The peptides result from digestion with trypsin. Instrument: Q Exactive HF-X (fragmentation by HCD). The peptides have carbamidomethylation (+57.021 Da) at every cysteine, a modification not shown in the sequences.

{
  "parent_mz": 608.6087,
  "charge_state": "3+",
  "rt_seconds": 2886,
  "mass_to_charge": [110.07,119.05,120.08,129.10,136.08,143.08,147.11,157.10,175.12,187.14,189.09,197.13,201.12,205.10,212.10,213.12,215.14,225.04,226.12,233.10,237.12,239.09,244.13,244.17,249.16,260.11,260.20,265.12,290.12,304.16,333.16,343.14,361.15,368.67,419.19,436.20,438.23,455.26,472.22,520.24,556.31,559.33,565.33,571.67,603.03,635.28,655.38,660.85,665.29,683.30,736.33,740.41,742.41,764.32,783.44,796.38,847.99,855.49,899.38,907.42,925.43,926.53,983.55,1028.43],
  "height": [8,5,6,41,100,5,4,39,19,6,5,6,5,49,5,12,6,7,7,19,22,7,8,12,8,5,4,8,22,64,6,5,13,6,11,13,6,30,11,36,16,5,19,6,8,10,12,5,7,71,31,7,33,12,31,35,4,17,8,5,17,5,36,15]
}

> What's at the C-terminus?
R, arginine.

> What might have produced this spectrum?
TYKGGNDYEIYTDER
Confidence: 99%

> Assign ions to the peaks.
y1 +R at 175.12; y2 +E at 304.16; y3 +D at 419.19; y4 +T at 520.24; y5 +Y at 683.30; y6 +I at 796.38; y7 +E at 925.43; b2 +TY at 265.12; b7 at 736.33; b7++ at 368.67; b8 +Y at 899.38; b9 +E at 1028.43; y5-H2O at 665.29; y7-H2O at 907.42; a2 at 237.12; Imm-Y at 136.08
Likely co-fragmented peptide: TMGALSVTPNPK, 2+, precursor 608.32. Ions: y1 at 147.11; b2 at 233.10; y2 at 244.17; b3 at 290.12; b4 at 361.15; y4 at 455.26; y5 at 556.31; y6 at 655.38; y7 at 742.41; y8 at 855.49; y9 at 926.53; y10 at 983.55